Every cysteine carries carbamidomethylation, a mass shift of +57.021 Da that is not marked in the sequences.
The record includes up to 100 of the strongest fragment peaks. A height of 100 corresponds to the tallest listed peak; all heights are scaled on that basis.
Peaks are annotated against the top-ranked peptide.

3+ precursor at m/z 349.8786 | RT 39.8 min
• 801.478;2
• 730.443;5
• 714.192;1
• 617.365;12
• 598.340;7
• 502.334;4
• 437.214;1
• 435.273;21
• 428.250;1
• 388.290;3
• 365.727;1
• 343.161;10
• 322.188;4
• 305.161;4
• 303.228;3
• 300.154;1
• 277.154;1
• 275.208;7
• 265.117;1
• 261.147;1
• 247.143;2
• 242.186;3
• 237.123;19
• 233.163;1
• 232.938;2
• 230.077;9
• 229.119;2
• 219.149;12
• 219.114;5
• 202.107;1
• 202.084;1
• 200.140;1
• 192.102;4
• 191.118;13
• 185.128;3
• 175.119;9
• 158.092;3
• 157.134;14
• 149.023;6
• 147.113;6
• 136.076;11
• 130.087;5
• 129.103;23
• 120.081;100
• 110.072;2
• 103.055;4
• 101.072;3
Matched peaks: {"120.081": "imm F", "129.103": "y1-H2O", "157.134": "int(AL-CO)", "191.118": "int(FA-CO)", "219.149": "a2", "617.365": "y5", "343.161": "int(LDN)", "230.077": "int(DN)", "275.208": "y2", "147.113": "y1", "730.443": "y6", "219.114": "int(FA)", "130.087": "y1-NH3", "502.334": "y4", "388.290": "y3", "185.128": "int(AL)", "242.186": "int(LK)", "229.119": "int(LD)", "801.478": "y7", "247.143": "b2", "365.727": "y6++", "300.154": "int(ALD)", "202.084": "int(DN-CO)"}
Candidate: VFALDNLKK
How sure: firm
Next best: none found
Molecular formula: C49H82N12O13
Calculated monoisotopic mass: 1046.6124 Da
Cleavages seen: 7 of 8
Precursor neutral mass: 1046.614 Da

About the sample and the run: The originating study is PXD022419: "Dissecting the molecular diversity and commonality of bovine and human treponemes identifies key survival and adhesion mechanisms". Recorded for this sample: material: cell pellet. Enzyme: trypsin. Data were collected on Q Exactive.